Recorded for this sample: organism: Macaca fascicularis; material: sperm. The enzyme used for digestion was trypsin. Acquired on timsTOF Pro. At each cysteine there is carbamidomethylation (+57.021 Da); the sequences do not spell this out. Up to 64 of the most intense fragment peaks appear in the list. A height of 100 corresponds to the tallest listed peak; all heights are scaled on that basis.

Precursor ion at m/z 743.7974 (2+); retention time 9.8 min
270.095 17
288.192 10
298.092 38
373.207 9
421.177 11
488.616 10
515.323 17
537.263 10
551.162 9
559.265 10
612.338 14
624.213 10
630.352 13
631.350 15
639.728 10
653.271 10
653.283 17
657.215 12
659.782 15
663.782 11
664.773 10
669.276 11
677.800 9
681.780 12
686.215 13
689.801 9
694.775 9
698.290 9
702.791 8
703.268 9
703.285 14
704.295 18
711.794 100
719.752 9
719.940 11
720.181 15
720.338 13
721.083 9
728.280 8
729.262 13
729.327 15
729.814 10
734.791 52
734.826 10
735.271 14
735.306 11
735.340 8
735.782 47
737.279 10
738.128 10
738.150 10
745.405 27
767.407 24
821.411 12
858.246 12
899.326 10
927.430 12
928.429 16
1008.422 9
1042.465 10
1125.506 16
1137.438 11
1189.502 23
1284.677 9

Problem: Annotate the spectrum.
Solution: 515.323 = y4+ | 630.352 = y5+ | 767.407 = y6+ | 927.430 = y7+ | 1042.465 = y8+ | 1189.502 = y9+ | 663.782 = y10++ | 298.092 = b2+ | 720.181 = b5+ | 612.338 = y5-H2O+ | 270.095 = a2+ | 711.794 = prec-CH4SO++ | 734.791 = prec-H2O++ | 735.271 = prec-NH3++

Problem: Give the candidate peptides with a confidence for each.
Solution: CHM(ox)DCHDLLNR (firm, 99%)

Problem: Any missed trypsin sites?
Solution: No site was missed.

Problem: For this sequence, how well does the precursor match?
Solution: The theoretical value, m/z 743.8028, yields a relative error of -7.3 ppm.

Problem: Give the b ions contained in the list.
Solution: b2 and b5.